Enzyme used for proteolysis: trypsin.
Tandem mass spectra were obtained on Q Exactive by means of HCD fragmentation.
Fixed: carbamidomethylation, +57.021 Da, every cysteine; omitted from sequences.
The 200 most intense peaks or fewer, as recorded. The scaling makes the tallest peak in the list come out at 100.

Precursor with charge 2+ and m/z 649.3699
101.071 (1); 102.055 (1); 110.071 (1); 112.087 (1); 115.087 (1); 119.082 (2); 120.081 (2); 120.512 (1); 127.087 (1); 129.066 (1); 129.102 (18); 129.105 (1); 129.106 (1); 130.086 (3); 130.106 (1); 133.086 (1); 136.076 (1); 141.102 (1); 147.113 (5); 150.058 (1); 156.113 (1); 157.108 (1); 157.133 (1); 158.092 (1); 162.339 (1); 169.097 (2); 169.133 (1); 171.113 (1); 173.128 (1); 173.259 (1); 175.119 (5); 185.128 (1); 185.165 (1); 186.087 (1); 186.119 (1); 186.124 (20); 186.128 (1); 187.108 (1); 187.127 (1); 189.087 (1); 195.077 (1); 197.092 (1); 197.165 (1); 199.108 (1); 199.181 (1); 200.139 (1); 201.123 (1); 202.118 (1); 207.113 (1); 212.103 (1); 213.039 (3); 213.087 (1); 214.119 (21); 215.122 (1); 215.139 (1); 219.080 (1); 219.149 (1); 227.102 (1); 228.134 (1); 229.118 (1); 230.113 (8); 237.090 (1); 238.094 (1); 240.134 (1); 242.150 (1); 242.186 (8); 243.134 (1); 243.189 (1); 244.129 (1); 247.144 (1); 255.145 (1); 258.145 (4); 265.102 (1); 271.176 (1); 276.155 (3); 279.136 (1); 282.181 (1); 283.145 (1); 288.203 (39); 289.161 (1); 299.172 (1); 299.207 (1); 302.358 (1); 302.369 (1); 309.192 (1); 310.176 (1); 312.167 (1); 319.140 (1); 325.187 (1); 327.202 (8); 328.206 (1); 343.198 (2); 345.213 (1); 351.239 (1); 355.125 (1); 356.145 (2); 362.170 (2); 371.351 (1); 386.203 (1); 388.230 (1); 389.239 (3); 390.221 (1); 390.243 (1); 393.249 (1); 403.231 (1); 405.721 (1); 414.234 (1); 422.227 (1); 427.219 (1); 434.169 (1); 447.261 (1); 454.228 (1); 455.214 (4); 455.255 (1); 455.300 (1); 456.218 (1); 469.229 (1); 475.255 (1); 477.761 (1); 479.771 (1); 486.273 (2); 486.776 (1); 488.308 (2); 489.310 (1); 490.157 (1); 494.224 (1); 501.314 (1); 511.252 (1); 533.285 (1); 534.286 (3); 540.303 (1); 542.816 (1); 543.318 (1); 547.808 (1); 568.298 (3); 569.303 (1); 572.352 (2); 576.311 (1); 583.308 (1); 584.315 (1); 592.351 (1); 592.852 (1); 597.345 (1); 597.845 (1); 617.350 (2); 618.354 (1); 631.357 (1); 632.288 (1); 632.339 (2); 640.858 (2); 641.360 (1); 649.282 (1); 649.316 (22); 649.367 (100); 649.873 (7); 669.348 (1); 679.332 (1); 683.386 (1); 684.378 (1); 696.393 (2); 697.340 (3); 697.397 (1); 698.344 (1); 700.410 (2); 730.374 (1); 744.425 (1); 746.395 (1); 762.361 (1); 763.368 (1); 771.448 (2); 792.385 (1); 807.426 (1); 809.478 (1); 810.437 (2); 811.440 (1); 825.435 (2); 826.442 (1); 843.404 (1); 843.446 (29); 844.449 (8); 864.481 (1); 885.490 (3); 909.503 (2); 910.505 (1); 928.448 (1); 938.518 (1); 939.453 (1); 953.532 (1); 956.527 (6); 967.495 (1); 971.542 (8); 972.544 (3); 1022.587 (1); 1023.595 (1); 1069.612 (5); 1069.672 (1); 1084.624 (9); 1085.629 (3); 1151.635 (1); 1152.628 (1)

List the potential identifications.
NVLKPEEVLEK
ID confidence: near certain
Also possible: none found

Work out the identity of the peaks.
649.37 → precursor^2
843.45 → y7
214.12 → b2
186.12 → a2
129.10 → y1-18
1084.62 → y9
242.19 → int(LK)
327.20 → b3
971.54 → y8
844.45 → y7 M+1
649.87 → precursor^2 M+1
147.11 → y1
258.15 → y2-18
455.21 → int(PEEV)
1085.63 → y9 M+1
697.34 → int(PEEVLE)
276.16 → y2
568.30 → int(PEEVL)
972.54 → y8 M+1
389.24 → y3
130.09 → y1-17
640.86 → precursor-17^2
909.50 → b8
488.31 → y4
486.27 → y8^2
825.44 → y7-18
356.15 → int(PEE)
810.44 → b7
617.35 → y5
542.82 → y9^2
215.12 → b2 M+1
299.21 → a3
229.12 → int(EV)
1022.59 → b9
310.18 → b3-17
197.09 → b2-17
102.06 → immonium E
309.19 → b3-18
641.36 → precursor-17^2 M+1
187.13 → a2 M+1
422.23 → y7^2
201.12 → int(EV-28)
953.53 → y8-18
592.35 → y10^2
746.40 → y6
569.30 → int(PEEVL) M+1
1151.64 → b10
215.14 → int(LE-28)
243.13 → int(LE)
910.51 → b8 M+1
243.19 → int(LK) M+1
826.44 → y7-18 M+1
227.10 → int(PE)
811.44 → b7 M+1
543.32 → y9^2 M+1
698.34 → int(PEEVLE) M+1
328.21 → b3 M+1
405.72 → b7^2
1023.60 → b9 M+1
486.78 → y8^2 M+1
592.85 → y10^2 M+1
455.30 → b4
455.26 → b8^2
390.24 → y3 M+1
199.11 → int(PE-28)
618.35 → y5 M+1
477.76 → y8-17^2
456.22 → int(PEEV) M+1
489.31 → y4 M+1

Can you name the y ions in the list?
y1, y2, y3, y4, y5, y6, y7, y8, y9 and y10.

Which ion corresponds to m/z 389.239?
m/z 389.239 is assigned as y3, that is, the last 3 residues (LEK), charge 1+.

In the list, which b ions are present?
b2, b3, b4, b7, b8, b9 and b10.